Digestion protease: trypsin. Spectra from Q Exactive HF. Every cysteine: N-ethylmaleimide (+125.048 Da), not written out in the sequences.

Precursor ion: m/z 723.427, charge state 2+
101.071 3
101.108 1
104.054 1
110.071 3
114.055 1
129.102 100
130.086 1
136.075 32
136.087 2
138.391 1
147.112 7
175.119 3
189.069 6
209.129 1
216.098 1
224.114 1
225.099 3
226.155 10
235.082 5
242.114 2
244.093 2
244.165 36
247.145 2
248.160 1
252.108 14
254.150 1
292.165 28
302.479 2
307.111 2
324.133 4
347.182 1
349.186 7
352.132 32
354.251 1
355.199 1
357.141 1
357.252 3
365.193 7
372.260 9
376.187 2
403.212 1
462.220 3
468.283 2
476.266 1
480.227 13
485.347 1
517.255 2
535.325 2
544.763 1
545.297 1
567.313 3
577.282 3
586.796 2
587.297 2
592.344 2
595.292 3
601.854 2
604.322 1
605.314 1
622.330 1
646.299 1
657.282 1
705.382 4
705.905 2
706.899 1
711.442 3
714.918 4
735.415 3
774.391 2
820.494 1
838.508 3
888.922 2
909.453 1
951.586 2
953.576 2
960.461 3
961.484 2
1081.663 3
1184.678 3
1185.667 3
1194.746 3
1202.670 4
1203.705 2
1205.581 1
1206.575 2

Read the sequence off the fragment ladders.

The 2+ precursor at m/z 723.427 corresponds to a neutral mass of 1444.839 Da.

Take water plus a proton (19.018) as the start and read the y series from the C-terminus:
y1 147.112: +128.094 = K
y2 244.165: +97.053 = P
y3 357.252: +113.087 = L/I
y4 485.347: +128.095 = K
y6 711.442: +226.095 = possibly E + P
y8 953.576: +242.134 = possibly E + L/I, or K + N
y9 1081.663: +128.087 = K
y10 1194.746: +113.083 = L/I
MH+ minus the last y ion: 251.10 = possibly H + N

Stepping through the b ions from the N-terminus, beginning from a proton (1.007):
b2 252.108: +251.101 = possibly H + N
b3 365.193: +113.085 = L/I
b5 622.330: +257.137 = possibly E + K, or R + T
b6 735.415: +113.085 = L/I
b? 1202.670: +467.255 = a gap of unknown composition
The whole peptide (MH+ - H2O) lies 225.17 above the last b ion, matching possibly K + P

Between the cleavages of b 622.330 and y 953.576, by the precursor mass: 129.05 = E

Putting the steps together: [gap 251.101]LKEL[gap 226.095]KLPK. This is not a full sequence. I and L are not distinguished.

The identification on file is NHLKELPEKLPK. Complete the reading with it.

The gap of 251.101 is NH, calculated 251.102.
The gap of 226.095 is PE, calculated 226.095.
Peptide mass: 1444.840 Da (calculated).

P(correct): 0.99
Peak assignments: y1+ +K (147.112), y2+ +P (244.165), y3+ +L (357.252), y4+ +K (485.347), y6+ +PE (711.442), y8+ +EL (953.576), y9+ +K (1081.663), y10+ +L (1194.746), b2+ +NH (252.108), b3+ +L (365.193), b5+ +KE (622.330), b6+ +L (735.415), b9++ +PEK (545.297), b10+ +L (1202.670), b10++ (601.854), y1-H2O+ (129.102), y1-NH3+ (130.086), y2-H2O+ (226.155), y8-H2O++ (468.283), b2-NH3+ (235.082), b3-H2O+ (347.182), b4-NH3+ (476.266), b5-H2O+ (604.322), b5-NH3+ (605.314), b10-H2O+ (1184.678), b10-NH3+ (1185.667), a2+ (224.114), prec-NH3++ (714.918), int PEK (355.199), immonium K (101.108), immonium H (110.071)